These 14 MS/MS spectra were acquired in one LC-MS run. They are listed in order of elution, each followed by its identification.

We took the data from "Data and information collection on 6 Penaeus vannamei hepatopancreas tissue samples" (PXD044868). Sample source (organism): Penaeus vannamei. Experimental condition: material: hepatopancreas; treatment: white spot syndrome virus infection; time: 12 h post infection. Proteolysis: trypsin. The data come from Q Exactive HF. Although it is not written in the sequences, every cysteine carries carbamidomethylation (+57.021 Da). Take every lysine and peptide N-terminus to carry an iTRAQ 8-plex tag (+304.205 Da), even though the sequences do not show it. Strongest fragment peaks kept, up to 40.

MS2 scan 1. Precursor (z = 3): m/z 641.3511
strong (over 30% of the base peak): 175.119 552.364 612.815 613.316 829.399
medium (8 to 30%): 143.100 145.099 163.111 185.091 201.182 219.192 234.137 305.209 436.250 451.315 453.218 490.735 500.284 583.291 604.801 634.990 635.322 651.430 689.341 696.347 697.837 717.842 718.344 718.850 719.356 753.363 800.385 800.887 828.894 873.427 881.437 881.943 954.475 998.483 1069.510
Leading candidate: MTTDSTGATTVTK
Confidence: 0.99
Source protein: Smoothelin domain-containing protein (C7M84_000069, A0A3R7PSG3) | Species: Penaeus vannamei | Observed mass: 1921.031 Da
Annotated peaks: 305.209 whole tag; 436.250 b1; 451.315 y1; 552.364 y2; 651.430 y3; 753.363 b4; 998.483 b7; 1069.510 b8

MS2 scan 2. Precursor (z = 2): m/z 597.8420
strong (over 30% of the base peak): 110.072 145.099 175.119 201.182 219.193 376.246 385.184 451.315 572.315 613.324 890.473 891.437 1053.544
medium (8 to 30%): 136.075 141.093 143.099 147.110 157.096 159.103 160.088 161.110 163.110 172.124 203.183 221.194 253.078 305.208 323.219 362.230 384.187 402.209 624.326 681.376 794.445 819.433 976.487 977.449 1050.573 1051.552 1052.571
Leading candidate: AYAALPER
Confidence: 0.90
Source protein: Iodothyronine deiodinase (C7M84_023866, A0A423U2M1) | Species: Penaeus vannamei | Observed mass: 1193.669 Da
Annotated peaks: 136.075 immonium Y; 175.119 y1; 376.246 b1; 384.187 y3-NH3; 681.376 b4; 819.433 y7

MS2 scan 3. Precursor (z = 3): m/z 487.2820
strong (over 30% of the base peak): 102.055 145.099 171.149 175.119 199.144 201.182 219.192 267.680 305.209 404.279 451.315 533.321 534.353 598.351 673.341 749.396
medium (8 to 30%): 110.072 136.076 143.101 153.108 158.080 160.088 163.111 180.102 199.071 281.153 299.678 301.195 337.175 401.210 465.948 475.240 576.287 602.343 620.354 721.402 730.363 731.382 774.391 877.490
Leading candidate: VESELM(+15.99)K
Confidence: 0.99
Observed mass: 1458.824 Da
Annotated peaks: 102.055 immonium E; 267.680 y2-CH4SO^2; 299.678 y2^2; 305.209 whole tag; 404.279 b1; 451.315 y1; 465.948 precursor-CH4SO^3; 533.321 b2; 534.353 y2-CH4SO; 598.351 y2; 602.343 b3-H2O; 620.354 b3; 721.402 a4; 731.382 b4-H2O; 749.396 b4

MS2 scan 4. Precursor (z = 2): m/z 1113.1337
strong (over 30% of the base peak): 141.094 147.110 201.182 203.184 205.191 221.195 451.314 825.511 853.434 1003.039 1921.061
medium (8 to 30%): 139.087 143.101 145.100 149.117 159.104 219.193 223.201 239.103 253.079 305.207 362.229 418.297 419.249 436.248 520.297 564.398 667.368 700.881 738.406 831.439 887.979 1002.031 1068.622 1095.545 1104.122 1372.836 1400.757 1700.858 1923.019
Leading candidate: GGTFADKDNFLK
Confidence: 0.99
Source protein: Chitinase (C7M84_004889, A0A423TJ81) | Species: Penaeus vannamei | Observed mass: 2224.253 Da
Annotated peaks: 362.229 b1; 419.249 b2; 451.314 y1; 520.297 b3; 564.398 y2; 667.368 b4; 700.881 b8^2; 738.406 b5; 825.511 y4; 831.439 b10^2; 853.434 b6; 887.979 b11^2; 1104.122 precursor-H2O^2; 1372.836 y6; 1400.757 b8

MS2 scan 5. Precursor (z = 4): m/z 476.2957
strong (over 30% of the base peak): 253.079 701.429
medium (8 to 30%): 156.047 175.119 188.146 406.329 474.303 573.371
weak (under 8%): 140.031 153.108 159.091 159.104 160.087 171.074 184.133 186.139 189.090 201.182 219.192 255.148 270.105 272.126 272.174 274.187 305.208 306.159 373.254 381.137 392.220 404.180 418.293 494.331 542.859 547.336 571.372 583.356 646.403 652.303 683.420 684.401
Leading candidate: LEVDGPGLLRPK
Confidence: 0.90
Source protein: protein-glutamine gamma-glutamyltransferase (B6CGM1) | Species: Penaeus vannamei | Observed mass: 1901.154 Da
Annotated peaks: 305.208 whole tag; 418.293 b1; 494.331 y6^2; 542.859 y7^2; 547.336 b2; 571.372 y8^2; 646.403 b3

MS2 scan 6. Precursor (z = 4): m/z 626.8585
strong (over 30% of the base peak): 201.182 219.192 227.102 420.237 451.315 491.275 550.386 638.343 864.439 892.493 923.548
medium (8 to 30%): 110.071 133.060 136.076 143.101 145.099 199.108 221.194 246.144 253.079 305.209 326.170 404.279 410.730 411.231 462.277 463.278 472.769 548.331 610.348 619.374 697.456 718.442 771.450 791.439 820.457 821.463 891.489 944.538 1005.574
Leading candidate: DAFPEVAKDPEFVK
Confidence: 0.99
Source protein: Alanine--tRNA ligase (C7M84_024675, A0A3R7PZK5) | Species: Penaeus vannamei | Observed mass: 2503.405 Da
Annotated peaks: 199.108 int(PE-CO); 227.102 int(PE); 305.209 whole tag; 326.170 int(PEV); 420.237 b1; 451.315 y1; 462.277 y5^2; 463.278 a2; 491.275 b2; 548.331 int(KD); 550.386 y2; 610.348 a3; 619.374 int(AKD); 638.343 b3; 697.456 y3; 718.442 int(VAKD); 791.439 b9^2; 864.439 b5; 923.548 y5; 944.538 int(PEVAKD)

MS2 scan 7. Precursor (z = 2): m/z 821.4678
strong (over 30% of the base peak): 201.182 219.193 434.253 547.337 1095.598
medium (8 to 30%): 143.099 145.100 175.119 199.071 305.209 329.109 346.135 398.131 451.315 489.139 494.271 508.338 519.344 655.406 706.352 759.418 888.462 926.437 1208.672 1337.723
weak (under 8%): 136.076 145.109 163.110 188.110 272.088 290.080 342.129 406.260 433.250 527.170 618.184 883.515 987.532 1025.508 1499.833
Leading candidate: EIPDEVFGK
Confidence: 0.99
Source protein: Putative transport and Golgi organization protein 1 (C7M84_009288, A0A3R7QMM2) | Species: Penaeus vannamei | Observed mass: 1640.921 Da
Annotated peaks: 305.209 whole tag; 342.129 int(PDE); 406.260 a1; 433.250 y5-H2O^2; 434.253 b1; 451.315 y1; 508.338 y2; 519.344 a2; 547.337 b2; 655.406 y3; 759.418 b4; 883.515 y5; 888.462 b5; 987.532 b6; 1095.598 y7; 1208.672 y8

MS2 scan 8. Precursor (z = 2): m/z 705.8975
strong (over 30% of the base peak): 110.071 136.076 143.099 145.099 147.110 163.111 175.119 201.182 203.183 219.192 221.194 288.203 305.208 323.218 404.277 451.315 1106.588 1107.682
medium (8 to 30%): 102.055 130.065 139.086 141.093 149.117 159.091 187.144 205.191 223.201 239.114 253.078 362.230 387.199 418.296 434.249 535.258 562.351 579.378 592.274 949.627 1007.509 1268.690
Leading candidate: VNFTVEEIR
Confidence: 0.90
Observed mass: 1409.780 Da
Annotated peaks: 102.055 immonium E; 175.119 y1; 288.203 y2; 404.277 b1; 1007.509 y8; 1106.588 b7-NH3

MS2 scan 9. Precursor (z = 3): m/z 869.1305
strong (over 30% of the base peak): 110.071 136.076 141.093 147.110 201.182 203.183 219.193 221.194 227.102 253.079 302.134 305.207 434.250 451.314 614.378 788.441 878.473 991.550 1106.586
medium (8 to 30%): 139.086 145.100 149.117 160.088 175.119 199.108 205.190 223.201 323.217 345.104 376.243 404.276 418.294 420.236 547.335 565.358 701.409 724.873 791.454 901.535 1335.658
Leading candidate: ELTTEIDNNIEQISSYK
Confidence: 0.99
Source protein: Keratin, type I cytoskeletal 10 (KRT10, P13645) | Species: Homo sapiens | Observed mass: 2604.370 Da
Annotated peaks: 136.076 immonium Y; 434.250 b1; 451.314 y1; 547.335 b2; 614.378 y2; 701.409 y3; 788.441 y4; 878.473 b5; 901.535 y5; 991.550 b6; 1106.586 b7

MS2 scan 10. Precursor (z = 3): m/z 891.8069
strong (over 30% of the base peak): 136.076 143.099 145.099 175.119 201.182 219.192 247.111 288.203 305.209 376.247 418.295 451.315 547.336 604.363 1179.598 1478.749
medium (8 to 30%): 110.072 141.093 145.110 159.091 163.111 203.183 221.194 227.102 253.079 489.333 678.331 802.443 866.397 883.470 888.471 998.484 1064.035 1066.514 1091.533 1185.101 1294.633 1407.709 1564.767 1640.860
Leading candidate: LEPYKGVMDDDTALNDIR
Confidence: 0.90
Source protein: Putative vitelline membrane outer layer protein 1-like (C7M84_024058, A0A423U2A3) | Species: Penaeus vannamei | Observed mass: 2672.399 Da
Annotated peaks: 136.076 immonium Y; 175.119 y1; 288.203 y2; 418.295 b1; 547.336 b2; 802.443 y7; 1064.035 y16^2; 1185.101 b16-NH3^2

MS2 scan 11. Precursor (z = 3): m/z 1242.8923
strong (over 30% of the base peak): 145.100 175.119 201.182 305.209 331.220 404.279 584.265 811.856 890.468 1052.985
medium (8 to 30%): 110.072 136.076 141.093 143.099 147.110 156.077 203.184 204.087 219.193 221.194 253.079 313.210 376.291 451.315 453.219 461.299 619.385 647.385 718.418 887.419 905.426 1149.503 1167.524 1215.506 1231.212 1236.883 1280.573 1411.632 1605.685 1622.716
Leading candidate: VGWAGDGQTCGPDRDLDGWPDFDLGCEDRR
Confidence: 0.90
Source protein: Putative Thrombospondin-3 (C7M84_018442, A0A3R7PYP1) | Species: Penaeus vannamei | Observed mass: 3725.655 Da
Annotated peaks: 175.119 y1; 313.210 y2-H2O; 331.220 y2; 376.291 a1; 404.279 b1; 453.219 y7^2; 461.299 b2; 584.265 y9^2; 619.385 a3; 647.385 b3; 718.418 b4; 811.856 y13^2; 887.419 y7-H2O; 890.468 b6; 905.426 y7; 1052.985 b17^2; 1149.503 y9-H2O; 1167.524 y9; 1236.883 precursor-H2O^3; 1280.573 b21^2; 1411.632 b23^2; 1605.685 y13-NH3; 1622.716 y13

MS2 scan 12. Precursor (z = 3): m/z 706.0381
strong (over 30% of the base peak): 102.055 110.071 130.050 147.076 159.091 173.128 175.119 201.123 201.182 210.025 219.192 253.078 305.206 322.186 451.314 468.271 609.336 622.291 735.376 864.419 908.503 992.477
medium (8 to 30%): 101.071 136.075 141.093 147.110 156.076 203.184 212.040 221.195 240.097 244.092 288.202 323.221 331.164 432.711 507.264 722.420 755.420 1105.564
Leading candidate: YPIATENDWIYVTAR
Confidence: 0.90
Source protein: Chitin-binding type-4 domain-containing protein (C7M84_002279, A0A3R7QUR6) | Species: Penaeus vannamei | Observed mass: 2115.092 Da
Annotated peaks: 102.055 immonium E; 136.075 immonium Y; 159.091 immonium W; 175.119 y1; 468.271 b1; 609.336 y5; 722.420 y6; 908.503 y7

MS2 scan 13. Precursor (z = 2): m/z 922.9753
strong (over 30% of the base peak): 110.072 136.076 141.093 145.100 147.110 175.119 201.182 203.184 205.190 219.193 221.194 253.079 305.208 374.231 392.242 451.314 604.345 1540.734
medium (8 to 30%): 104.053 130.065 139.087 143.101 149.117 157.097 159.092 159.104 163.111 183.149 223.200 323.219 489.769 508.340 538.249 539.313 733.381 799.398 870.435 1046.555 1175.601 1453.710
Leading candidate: SFMEALEEGGLTTR
Confidence: 0.99
Source protein: Large ribosomal subunit protein uL18m (C7M84_023418, A0A3R7NCE1) | Species: Penaeus vannamei | Observed mass: 1843.936 Da
Annotated peaks: 104.053 immonium M; 175.119 y1; 392.242 b1; 539.313 b2; 604.345 y6; 733.381 y7; 799.398 b4; 870.435 b5; 1046.555 y10; 1175.601 y11; 1453.710 y13

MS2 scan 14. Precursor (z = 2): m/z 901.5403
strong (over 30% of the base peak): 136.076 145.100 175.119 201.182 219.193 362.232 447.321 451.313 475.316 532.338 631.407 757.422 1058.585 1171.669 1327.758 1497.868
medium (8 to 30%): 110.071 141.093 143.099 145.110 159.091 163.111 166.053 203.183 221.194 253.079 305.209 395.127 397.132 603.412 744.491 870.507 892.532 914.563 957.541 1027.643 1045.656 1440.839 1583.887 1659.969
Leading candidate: GLGVLTSLPLSGVER
Confidence: 0.99
Source protein: Uncharacterized protein (C7M84_008666, A0A3R7MYS0) | Species: Penaeus vannamei | Observed mass: 1801.066 Da
Annotated peaks: 175.119 y1; 362.232 b1; 447.321 a2; 475.316 b2; 532.338 b3; 603.412 a4; 631.407 b4; 744.491 b5; 757.422 y7; 870.507 y8; 892.532 precursor-H2O^2; 914.563 b7-H2O; 957.541 y9; 1027.643 b8-H2O; 1045.656 b8; 1058.585 y10; 1171.669 y11; 1327.758 y13; 1440.839 y14